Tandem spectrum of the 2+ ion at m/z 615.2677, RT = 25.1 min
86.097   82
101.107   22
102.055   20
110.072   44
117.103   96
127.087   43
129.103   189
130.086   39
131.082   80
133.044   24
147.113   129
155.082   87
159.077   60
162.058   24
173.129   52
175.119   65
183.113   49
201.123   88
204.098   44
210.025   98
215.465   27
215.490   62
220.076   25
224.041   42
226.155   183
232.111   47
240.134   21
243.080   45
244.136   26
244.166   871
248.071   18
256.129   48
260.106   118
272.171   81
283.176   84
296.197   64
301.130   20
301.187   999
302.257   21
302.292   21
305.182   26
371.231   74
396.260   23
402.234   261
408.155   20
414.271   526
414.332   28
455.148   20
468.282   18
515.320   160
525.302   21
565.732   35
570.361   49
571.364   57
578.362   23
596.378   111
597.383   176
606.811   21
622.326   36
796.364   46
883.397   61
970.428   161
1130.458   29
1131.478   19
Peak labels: 147.113: y1; 305.182: y3; 402.234: y4; 622.326: y6; 796.364: y7; 883.397: y8; 970.428: y9; 1130.458: y10; 565.732: y10++; 260.106: b2; 129.103: y1-H2O; 130.086: y1-NH3; 232.111: a2; 101.107: immonium K; 133.044: immonium C(cam)
Candidates:
1. VC[+57.0215]SSC[+71.0371]GYPGTK	90%
Calculated mass: 1228.5216 Da | Bond coverage: 8 of 10 | Protein: Ribosomal protein L37 (Esi_0108_0010, D7FHF6) | Residues: 33-43 | Taxon: Ectocarpus siliculosus | Stretches of unproven order: G6-Y7, G9-T10

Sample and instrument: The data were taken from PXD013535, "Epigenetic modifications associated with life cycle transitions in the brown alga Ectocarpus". This sample is of Ectocarpus siliculosus origin. The sample: strain: Ec32; material: histones from isolated nuclei; extract: acid-extracted histones, SDS-PAGE gel band, protease digest. Proteolysis was carried out with trypsin. Fragmentation: HCD; instrument: Q Exactive HF-X.